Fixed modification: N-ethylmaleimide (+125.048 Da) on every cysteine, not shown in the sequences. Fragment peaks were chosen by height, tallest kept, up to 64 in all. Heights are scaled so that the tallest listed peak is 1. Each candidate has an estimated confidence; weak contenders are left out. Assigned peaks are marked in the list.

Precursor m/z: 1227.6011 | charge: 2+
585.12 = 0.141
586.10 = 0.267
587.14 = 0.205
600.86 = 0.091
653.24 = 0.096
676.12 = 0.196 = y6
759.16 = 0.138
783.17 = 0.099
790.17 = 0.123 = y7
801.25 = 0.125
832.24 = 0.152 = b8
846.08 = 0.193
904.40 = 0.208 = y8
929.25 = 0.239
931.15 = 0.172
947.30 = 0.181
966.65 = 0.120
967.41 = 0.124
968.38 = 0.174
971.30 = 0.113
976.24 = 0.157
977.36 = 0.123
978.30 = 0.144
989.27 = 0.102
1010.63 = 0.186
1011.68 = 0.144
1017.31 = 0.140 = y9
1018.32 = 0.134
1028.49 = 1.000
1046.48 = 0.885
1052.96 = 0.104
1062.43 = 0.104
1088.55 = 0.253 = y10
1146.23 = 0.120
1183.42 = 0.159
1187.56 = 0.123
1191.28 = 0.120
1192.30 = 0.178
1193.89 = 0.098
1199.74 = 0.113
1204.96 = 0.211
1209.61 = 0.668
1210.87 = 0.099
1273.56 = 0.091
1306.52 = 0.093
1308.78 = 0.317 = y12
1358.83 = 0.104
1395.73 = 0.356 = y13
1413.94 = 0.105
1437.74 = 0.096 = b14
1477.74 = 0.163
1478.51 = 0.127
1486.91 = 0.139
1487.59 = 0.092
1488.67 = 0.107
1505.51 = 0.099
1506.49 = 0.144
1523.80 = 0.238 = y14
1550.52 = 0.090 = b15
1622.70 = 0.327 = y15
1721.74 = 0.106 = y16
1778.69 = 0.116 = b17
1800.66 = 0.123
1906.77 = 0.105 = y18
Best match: GDFVEGQVVQSGYALNNPADVFK, 0.99
Mods: none; Share of listed intensity explained: 24%; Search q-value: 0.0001; Precursor neutral mass: 2453.188 Da; Order taken from the database: G1-E5, G6-Q7, G12-Y13, P18-K23

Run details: The sample was digested using trypsin. Measured on Orbitrap Fusion Lumos (CID). Fragment tolerance: 0.5 m/z.